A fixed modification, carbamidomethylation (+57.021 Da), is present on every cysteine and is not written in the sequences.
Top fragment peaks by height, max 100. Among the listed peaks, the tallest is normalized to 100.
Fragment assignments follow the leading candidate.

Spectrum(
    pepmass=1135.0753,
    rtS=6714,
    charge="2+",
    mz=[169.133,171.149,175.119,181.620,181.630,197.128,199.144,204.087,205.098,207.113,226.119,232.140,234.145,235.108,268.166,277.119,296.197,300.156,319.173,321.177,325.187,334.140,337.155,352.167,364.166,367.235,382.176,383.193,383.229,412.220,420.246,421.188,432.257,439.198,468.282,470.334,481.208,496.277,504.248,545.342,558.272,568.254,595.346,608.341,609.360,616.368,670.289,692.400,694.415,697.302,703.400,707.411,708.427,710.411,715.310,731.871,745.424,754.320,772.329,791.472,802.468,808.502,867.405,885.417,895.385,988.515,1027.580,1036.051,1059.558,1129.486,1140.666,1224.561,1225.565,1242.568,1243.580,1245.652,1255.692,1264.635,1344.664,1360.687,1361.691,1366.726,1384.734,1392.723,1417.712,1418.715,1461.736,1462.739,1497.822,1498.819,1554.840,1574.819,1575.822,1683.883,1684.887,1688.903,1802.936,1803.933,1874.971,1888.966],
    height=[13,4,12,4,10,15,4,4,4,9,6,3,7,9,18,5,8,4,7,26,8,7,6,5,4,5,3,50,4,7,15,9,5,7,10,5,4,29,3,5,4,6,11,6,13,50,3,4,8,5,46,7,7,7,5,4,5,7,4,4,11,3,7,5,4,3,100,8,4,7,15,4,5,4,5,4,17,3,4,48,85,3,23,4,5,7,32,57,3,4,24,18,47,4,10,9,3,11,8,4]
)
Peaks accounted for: {"234.145": "y2 +SK", "321.177": "y3 +S", "420.246": "y4 +V", "616.368": "y6 +PV", "703.400": "y7 +S", "802.468": "y8 +V", "1027.580": "y10 +PQ", "1140.666": "y11 +L", "1255.692": "y12 +D", "1384.734": "y13 +E", "1497.822": "y14 +L", "1554.840": "y15 +G", "1683.883": "y16 +E", "235.108": "b2 +SF", "382.176": "b3 +F", "439.198": "b4 +G", "715.310": "b6 +FE", "772.329": "b7 +G", "885.417": "b8 +L", "1129.486": "b10 +ED", "1242.568": "b11 +L", "1366.726": "y13-H2O", "364.166": "b3-H2O", "421.188": "b4-H2O", "568.254": "b5-H2O", "697.302": "b6-H2O", "754.320": "b7-H2O", "867.405": "b8-H2O", "1224.561": "b11-H2O", "207.113": "a2", "300.156": "int EGL", "325.187": "int PQV", "334.140": "int GFE", "352.167": "int FFG", "383.229": "int VSPV", "412.220": "int PQVS", "481.208": "int FGFE", "608.341": "int PQVSPV", "1225.565": "b11-H2O isotope", "1243.580": "b11 isotope", "1498.819": "y14 isotope"}
Best candidate: SFFGFEGLEDLPQVSPVVSSK - firm, 99%
Mods: none; Formula: C105H157N23O33; Calculated mass: 2268.1314 Da; Bond coverage: 16 of 20; Precursor neutral mass: 2268.136 Da
Likely also present: VVPVADIITPNQFEAELLSGR, 2+, precursor 1134.62. Ions: y1 175.119, b2 199.144, y2 232.140, b3 296.197, y3 319.173, y4 432.257, y5 545.342, b7 694.415, y7 745.424, y12 1360.687, y13 1461.736, y14 1574.819, y16 1802.936

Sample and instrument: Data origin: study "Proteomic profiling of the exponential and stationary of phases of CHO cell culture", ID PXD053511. The sample was obtained from Cricetulus griseus. Sample details: strain: CHO-K1GS (non-antibody producing); material: cell pellet; medium: CD FortiCHO with 4 mM L-glutamine; treatment: cycloheximide before harvest; dose: 100 µg/ml for 5 min; time: 96 h (exponential phase). Proteolysis was carried out with trypsin. Note that the data were acquired on Orbitrap Eclipse with HCD fragmentation.